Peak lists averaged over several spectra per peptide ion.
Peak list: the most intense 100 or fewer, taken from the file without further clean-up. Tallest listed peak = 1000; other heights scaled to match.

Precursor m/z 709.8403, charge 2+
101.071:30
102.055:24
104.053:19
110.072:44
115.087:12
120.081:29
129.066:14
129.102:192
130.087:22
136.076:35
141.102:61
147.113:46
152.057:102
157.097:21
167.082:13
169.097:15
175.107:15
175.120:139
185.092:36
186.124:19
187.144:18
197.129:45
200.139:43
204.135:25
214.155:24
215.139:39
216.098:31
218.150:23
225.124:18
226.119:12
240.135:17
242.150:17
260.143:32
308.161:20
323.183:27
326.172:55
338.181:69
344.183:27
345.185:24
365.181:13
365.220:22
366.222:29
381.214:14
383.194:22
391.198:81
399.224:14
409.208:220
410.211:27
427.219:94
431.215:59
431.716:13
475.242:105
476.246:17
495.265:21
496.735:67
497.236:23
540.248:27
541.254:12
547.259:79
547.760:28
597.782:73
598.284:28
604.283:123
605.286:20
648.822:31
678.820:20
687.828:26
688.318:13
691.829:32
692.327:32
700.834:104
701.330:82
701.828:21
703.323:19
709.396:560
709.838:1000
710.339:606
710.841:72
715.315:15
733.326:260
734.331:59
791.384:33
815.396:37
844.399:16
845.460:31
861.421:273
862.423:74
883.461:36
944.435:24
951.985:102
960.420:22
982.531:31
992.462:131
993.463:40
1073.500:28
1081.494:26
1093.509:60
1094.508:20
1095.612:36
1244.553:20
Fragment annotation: 175.120 is y1 +R; 338.181 is y2 +Y; 475.242 is y3 +H; 604.283 is y4 +E; 733.326 is y5 +E; 861.421 is y6 +K; 431.215 is y6^2; 992.462 is y7 +M; 496.735 is y7^2; 1093.509 is y8 +T; 547.259 is y8^2; 597.782 is y9^2 +T; 225.124 is b2 +Q(-17.03)L; 326.172 is b3 +T; 427.219 is b4 +T; 815.396 is b7 +MKE; 944.435 is b8 +E; 1081.494 is b9 +H; 1244.553 is b10 +Y; 715.315 is y5-H2O; 844.399 is y6-NH3; 308.161 is b3-H2O; 409.208 is b4-H2O; 540.248 is b5-H2O; 197.129 is a2; 399.224 is a4; 700.834 is precursor-H2O^2; 709.838 is precursor^2; 187.144 is internal LT-CO; 215.139 is internal LT; 260.143 is internal MK; 102.055 is imm. E; 104.053 is imm. M; 110.072 is imm. H; 136.076 is imm. Y; 410.211 is b4-H2O isotope; 431.716 is y6^2 isotope; 476.246 is y3 isotope; 497.236 is y7^2 isotope; 541.254 is b5-H2O isotope; 547.760 is y8^2 isotope; 598.284 is y9^2 isotope; 605.286 is y4 isotope; 701.330 is precursor-H2O^2 isotope; 701.828 is precursor-H2O^2 2nd isotope; 710.339 is precursor^2 isotope; 710.841 is precursor^2 2nd isotope; 734.331 is y5 isotope; 862.423 is y6 isotope; 993.463 is y7 isotope; 1094.508 is y8 isotope
Possible peptides:
1. Q(-17.03)LTTMKEEHYR | 0.99
Modified residues: cyclisation to pyroglutamate on Q1; Chemical formula: C61H95N17O20S; Bonds covered: 9 of 10; Source protein: Glutamate synthase [NADPH] large chain (gltB, P09831)

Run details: Species: Escherichia coli. Fragmentation | HCD.